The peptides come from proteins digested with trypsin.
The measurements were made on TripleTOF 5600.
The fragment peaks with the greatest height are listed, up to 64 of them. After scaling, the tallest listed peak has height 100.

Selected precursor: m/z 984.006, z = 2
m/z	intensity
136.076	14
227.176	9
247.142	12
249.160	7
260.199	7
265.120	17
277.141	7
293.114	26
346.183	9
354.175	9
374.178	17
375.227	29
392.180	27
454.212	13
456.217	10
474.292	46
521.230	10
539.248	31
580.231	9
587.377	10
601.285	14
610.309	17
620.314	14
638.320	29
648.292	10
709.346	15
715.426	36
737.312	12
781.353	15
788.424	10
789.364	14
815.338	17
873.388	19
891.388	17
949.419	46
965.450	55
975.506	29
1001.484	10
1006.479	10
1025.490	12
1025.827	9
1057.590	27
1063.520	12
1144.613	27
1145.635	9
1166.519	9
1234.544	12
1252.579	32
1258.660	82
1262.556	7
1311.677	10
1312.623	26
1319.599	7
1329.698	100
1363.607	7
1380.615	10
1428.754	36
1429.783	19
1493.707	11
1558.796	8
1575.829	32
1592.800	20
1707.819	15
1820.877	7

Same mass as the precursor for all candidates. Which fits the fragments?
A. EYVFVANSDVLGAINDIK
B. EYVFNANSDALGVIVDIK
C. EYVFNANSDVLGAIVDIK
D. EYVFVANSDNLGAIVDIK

D, i.e. EYVFVANSDNLGAIVDIK. Count of matched b and y ions: 17 for A, 14 for B, 16 for C and 22 for D.

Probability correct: 0.99
Labelled peaks: 136.08 Y immonium; 247.14 VF internal; 260.20 y2; 265.12 a2; 293.11 b2; 374.18 b3-H2O; 375.23 y3; 392.18 b3; 474.29 y4; 521.23 b4-H2O; 539.25 b4; 587.38 y5; 620.31 b5-H2O; 638.32 b5; 709.35 b6; 715.43 y7; 788.42 y15 2+; 975.51 precursor-NH3 2+; 1057.59 y10; 1144.61 y11; 1252.58 b11; 1258.66 y12; 1311.68 y13-H2O; 1329.70 y13; 1363.61 b13-NH3; 1428.75 y14; 1493.71 b14; 1558.80 y15-NH3; 1575.83 y15; 1592.80 b15; 1707.82 b16; 1820.88 b17